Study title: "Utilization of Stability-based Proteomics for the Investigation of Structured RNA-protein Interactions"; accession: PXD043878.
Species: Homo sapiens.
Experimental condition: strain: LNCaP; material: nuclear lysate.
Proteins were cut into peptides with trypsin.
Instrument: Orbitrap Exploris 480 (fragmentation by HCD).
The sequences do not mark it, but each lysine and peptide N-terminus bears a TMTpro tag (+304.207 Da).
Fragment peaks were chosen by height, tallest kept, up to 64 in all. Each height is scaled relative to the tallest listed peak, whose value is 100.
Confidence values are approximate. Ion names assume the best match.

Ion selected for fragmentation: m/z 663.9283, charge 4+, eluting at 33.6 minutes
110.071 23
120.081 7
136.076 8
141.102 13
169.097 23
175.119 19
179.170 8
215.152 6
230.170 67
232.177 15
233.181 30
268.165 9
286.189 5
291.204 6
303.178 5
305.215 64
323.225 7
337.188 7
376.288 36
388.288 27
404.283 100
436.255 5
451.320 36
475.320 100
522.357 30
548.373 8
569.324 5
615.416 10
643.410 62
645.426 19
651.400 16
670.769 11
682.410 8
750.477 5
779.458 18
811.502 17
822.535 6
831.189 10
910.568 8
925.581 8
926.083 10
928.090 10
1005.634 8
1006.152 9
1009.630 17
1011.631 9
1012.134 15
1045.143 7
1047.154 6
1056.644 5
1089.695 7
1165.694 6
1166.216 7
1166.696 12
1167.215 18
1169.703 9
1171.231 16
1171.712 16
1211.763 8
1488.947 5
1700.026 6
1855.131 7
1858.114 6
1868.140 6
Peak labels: 451.320 is y1 +K, 522.357 is y2 +A, 651.400 is y3 +E, 779.458 is y4 +Q, 1211.763 is y5 +K, 822.535 is y6^2 +K, 670.769 is y10^3, 1089.695 is y12^2 +PA, 750.477 is y13^3 +A, 404.283 is b1 +V, 475.320 is b2 +A, 643.410 is b4 +PA, 811.502 is b6 +PA, 910.568 is b7 +V, 1009.630 is b8 +V, 376.288 is a1, 615.416 is a4, 141.102 is int(AP-CO), 169.097 is int(AP), 268.165 is int(PAV), 337.188 is int(APAP), 436.255 is int(PAPAV), 305.215 is tag ion
Sequence: VAPAPAVVKKQEAK - confident, 99%
Formula: C97[13C]28H214N22[15N]8O30
Error: -0.1 ppm
Intensity explained: 56%
Backbone bonds with an ion: 11 of 13
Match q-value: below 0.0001
Species: Homo sapiens